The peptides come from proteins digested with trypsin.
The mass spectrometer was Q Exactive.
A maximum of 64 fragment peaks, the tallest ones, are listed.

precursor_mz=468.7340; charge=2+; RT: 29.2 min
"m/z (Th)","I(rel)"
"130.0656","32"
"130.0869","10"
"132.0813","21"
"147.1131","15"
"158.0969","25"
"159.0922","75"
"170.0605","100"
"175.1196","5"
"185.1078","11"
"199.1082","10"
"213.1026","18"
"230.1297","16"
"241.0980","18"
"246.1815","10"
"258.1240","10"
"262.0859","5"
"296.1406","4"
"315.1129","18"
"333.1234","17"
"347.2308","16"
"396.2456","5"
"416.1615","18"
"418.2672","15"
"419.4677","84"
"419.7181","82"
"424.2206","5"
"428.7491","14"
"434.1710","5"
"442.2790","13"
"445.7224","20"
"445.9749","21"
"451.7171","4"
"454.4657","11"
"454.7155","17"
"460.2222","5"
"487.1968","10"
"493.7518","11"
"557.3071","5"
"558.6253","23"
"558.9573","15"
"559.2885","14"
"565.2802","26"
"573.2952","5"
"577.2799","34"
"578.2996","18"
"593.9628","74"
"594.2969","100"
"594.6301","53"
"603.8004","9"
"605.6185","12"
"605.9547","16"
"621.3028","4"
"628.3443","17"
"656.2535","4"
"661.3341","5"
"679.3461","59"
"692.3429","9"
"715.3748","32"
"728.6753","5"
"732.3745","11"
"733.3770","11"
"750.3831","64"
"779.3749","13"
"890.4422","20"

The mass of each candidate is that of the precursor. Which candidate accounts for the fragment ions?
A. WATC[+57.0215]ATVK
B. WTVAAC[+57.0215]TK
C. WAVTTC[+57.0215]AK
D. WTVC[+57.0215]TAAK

Answer: A
How many b and y ions does each candidate match? 8 for A, 2 for B, 5 for C and 2 for D.

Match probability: 0.99
Assigned peaks:
y1-NH3: 130.0869
y1: 147.1131
immonium W: 159.0922
a2: 230.1297
y2: 246.1815
b2: 258.1240
internal ATC[+57.0215]-H2O: 315.1129
internal ATC[+57.0215]: 333.1234
y3: 347.2308
y4: 418.2672
internal TC[+57.0215]AT: 434.1710
p-NH3++: 460.2222
y5: 578.2996
y6-H2O: 661.3341
y6: 679.3461
y7-H2O: 732.3745
y7: 750.3831